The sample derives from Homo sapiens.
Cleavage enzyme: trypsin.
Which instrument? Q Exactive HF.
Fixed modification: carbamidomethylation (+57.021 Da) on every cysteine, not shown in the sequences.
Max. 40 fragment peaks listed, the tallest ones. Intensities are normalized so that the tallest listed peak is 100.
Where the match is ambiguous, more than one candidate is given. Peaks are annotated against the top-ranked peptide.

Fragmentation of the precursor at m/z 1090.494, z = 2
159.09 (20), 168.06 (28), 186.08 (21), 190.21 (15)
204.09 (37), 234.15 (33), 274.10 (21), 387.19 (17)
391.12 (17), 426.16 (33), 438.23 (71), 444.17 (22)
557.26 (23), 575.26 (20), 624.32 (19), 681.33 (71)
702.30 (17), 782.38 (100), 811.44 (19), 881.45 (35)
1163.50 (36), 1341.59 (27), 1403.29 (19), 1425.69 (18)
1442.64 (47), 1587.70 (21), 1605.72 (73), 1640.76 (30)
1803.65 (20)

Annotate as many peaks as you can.
234.15 y2 +SK | 438.23 y4 +GF | 624.32 y5 +W | 681.33 y6 +G | 782.38 y7 +T | 881.45 y8 +V | 1341.59 y11 +NCW | 1442.64 y12 +T | 1605.72 y13 +Y | 274.10 b3 +GDT | 575.26 b6 +STI | 1587.70 y13-H2O | 444.17 b5-H2O | 557.26 b6-H2O | 159.09 imm. W

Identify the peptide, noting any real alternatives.
1. GDTSTIYTNCWVTGWGFSK (99%)

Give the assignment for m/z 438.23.
The ion y4 accounts for m/z 438.23: the last 4 residues (GFSK), charge 1+.

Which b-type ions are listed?
b3 and b6.

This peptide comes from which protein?
Plasma kallikrein (KLKB1, P03952), residues 508 to 526.

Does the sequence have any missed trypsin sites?
Count: 0.